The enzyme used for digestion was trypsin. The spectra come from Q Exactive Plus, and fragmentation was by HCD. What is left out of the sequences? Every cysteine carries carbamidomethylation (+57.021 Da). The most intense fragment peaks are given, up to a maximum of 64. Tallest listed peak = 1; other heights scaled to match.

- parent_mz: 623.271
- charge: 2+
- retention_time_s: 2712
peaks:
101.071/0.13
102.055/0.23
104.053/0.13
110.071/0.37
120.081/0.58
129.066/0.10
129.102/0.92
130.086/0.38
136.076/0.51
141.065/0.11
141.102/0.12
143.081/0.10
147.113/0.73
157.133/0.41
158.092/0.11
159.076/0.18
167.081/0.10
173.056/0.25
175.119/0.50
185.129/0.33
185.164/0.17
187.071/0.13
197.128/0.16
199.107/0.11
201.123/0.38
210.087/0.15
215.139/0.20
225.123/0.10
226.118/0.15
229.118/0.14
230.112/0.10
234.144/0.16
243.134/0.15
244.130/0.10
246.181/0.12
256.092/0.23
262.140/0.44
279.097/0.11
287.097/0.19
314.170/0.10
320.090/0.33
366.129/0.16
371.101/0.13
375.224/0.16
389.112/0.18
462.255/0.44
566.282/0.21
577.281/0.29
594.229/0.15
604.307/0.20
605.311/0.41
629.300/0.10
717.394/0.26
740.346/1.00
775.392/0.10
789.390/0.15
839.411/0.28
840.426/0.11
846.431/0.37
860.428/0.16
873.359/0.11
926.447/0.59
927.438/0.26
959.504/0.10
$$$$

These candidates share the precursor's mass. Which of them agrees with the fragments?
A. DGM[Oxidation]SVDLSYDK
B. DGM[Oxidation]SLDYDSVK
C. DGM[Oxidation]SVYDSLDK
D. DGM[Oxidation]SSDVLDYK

The answer is C, DGM[Oxidation]SVYDSLDK.

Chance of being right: 0.99
What each peak is: 104.053 imm. M; 129.102 y1-H2O; 130.086 y1-NH3; 136.076 imm. Y; 147.113 y1; 173.056 b2; 244.130 y2-H2O; 256.092 b3-CH4SO; 262.140 y2; 320.090 b3; 366.129 int. YDS; 375.224 y3; 389.112 b4-H2O; 462.255 y4; 577.281 y5; 740.346 y6; 839.411 y7; 926.447 y8